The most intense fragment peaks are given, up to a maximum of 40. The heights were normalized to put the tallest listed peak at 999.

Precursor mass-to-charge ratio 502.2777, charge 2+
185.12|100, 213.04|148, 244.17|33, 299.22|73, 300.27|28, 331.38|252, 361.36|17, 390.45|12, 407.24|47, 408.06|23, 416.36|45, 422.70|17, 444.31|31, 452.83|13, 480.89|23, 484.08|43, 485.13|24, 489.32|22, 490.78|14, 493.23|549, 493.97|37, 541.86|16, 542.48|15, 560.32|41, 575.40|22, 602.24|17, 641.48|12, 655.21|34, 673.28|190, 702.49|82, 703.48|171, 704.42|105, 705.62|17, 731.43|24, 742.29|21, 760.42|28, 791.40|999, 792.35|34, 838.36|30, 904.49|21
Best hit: VISEMISPK
Confidence: secure, 99%
Other contenders: none
Mass error: -1.1 ppm
Intensity explained: 75%
Bond coverage: 7 of 8
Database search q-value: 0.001
Measured neutral mass: 1002.541 Da
Order taken from the database: P8-K9
Peak assignments:
185.12,a2
213.04,b2
244.17,y2
331.38,y3
444.31,y4
493.23,prec-18^2+
560.32,b5
575.40,y5
673.28,b6
704.42,y6
705.62,y6 iso1
760.42,b7
791.40,y7
792.35,y7 iso1
904.49,y8

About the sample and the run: Organisms in this study: Bathymodiolus thermophilus and Bathymodiolus azoricus. The protease here was trypsin. Fragment m/z values are accurate only to about 0.5.